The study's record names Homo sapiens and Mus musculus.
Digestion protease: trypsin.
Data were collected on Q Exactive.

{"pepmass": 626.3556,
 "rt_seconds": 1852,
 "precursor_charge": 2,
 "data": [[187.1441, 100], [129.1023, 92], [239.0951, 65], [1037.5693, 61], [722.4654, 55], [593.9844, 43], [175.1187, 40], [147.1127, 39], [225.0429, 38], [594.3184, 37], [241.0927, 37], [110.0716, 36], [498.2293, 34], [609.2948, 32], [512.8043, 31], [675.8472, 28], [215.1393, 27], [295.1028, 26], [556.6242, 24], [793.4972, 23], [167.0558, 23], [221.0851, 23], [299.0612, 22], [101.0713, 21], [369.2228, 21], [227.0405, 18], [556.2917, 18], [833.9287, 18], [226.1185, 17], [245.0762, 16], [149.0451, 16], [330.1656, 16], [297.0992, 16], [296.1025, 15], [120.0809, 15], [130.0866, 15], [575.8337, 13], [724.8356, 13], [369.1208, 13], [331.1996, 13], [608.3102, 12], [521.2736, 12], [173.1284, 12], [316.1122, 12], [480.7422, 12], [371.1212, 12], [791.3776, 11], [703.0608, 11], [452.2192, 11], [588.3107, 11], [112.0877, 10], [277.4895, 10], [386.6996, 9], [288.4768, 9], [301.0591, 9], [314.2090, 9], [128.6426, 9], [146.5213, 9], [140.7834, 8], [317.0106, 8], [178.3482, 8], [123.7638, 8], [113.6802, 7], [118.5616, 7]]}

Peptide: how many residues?
Its length is 11 residues.

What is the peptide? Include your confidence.
TLDEAPRPPKK (99%)

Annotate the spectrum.
147.1127 y(1), 722.4654 y(6), 793.4972 y(7), 1037.5693 y(9), 575.8337 y(10)++, 215.1393 b(2), 330.1656 b(3), 129.1023 y(1)-H2O, 130.0866 y(1)-NH3, 609.2948 b(6)-H2O, 480.7422 b(9)-NH3++, 187.1441 a(2), 316.1122 DEA internal, 112.0877 immonium R-NH3

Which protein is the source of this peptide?
Misshapen-like kinase 1 (MINK1, Q8N4C8, Homo sapiens), residues 809 to 819.